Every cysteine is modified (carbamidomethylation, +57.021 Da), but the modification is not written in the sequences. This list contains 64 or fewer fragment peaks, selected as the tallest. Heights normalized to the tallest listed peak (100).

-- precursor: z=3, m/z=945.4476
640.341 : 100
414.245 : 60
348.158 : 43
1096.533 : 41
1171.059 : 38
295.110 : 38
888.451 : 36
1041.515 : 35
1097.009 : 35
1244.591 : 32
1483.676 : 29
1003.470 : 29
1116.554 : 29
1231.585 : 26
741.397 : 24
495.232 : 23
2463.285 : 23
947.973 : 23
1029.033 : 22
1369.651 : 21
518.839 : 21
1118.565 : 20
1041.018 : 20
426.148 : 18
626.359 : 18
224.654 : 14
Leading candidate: SLM(+15.99)FMQWGQLLDHDLDFTPEPAAR
Confidence in the match: firm
Also possible: none
Modified residues: oxidation on M3 | Formula: C127H188N32O38S2 | Calculated monoisotopic mass: 2833.3204 Da | Error: +0.2 ppm | Source protein: Myeloperoxidase (MPO, P05164) | Protein positions: 249-272 | Observed mass: 2833.321 Da
Annotated peaks: int M(+15.99)F (295.11) | b3 (348.16) | y4 (414.25) | int M(+15.99)FM (426.15) | b4 (495.23) | y6 (640.34) | y7 (741.40) | y8 (888.45) | y17^2 (947.97) | y9 (1003.47) | y18^2 (1041.02) | y18^2 isotope (1041.52) | y19-17^2 (1096.53) | y10 (1116.55) | y11 (1231.59) | y13 (1483.68)

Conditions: Origin (species): Homo sapiens. The sample: material: wound fluid; clinical group: fingertip amputation wound; treatment: silicone finger cap. The digesting enzyme was trypsin. Which instrument? Q Exactive HF.